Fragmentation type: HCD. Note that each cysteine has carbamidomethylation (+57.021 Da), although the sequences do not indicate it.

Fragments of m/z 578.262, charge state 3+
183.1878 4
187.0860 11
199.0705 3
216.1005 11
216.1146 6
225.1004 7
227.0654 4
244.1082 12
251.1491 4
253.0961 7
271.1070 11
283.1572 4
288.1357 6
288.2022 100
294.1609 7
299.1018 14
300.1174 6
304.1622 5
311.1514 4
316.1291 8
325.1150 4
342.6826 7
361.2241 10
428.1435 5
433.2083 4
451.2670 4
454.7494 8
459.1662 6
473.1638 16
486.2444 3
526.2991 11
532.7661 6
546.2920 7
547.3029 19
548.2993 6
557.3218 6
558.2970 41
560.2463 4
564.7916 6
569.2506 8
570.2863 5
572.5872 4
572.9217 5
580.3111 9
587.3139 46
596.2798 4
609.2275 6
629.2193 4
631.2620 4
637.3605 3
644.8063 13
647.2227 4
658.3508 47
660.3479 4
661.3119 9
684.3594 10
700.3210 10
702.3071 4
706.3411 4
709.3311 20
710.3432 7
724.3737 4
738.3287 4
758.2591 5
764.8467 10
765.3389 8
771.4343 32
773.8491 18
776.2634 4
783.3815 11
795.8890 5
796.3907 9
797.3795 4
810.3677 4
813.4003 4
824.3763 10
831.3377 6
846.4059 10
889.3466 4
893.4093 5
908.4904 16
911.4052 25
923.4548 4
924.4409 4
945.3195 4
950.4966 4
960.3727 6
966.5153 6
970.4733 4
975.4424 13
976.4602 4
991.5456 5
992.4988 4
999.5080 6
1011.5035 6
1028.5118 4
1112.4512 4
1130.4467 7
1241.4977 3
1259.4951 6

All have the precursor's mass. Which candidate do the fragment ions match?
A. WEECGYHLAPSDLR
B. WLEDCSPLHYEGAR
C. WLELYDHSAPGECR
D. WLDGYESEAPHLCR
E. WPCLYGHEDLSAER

Answer: A
Matched b and y ions: 12 for A, 1 for B, 1 for C, 1 for D and 2 for E.

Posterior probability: 0.99
Assignments:
288.1357 a(2)
288.2022 y(2)
294.1609 y(5)(2+)
300.1174 int(PSD)
316.1291 b(2)
454.7494 y(8)(2+)
564.7916 y(10)(2+)
570.2863 y(5)-NH3
572.5872 prec-NH3(3+)
572.9217 prec-NH3(3+) iso1
587.3139 y(5)
644.8063 y(11)(2+)
658.3508 y(6)
700.3210 y(12)-H2O(2+)
709.3311 y(12)(2+)
764.8467 y(13)-H2O(2+)
765.3389 y(13)-NH3(2+)
771.4343 y(7)
773.8491 y(13)(2+)
908.4904 y(8)